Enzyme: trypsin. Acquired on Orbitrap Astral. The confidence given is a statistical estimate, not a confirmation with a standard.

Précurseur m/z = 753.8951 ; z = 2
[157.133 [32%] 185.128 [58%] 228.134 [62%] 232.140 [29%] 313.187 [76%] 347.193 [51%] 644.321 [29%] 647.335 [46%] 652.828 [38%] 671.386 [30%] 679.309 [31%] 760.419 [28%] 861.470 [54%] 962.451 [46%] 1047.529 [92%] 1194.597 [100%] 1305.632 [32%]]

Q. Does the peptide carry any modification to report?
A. No reportable modification.

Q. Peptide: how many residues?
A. 14 residues long.

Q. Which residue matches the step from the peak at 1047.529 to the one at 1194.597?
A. Gap of 147.068 observed, consistent with residue mass 147.068 for phenylalanine (F).

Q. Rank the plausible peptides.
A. LAQFGETLNSVAEK [99%]

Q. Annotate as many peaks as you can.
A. y3 +AEK = 347.193, y6 +NSV = 647.335, y7 +L = 760.419, y8 +T = 861.470, y10 +GE = 1047.529, y11 +F = 1194.597, b2 +LA = 185.128, b3 +Q = 313.187, y12-NH3 = 1305.632, y12-H2O^2 = 652.828, a2 = 157.133, internal-LN = 228.134

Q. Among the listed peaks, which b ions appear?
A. b2 and b3.

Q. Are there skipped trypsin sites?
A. No.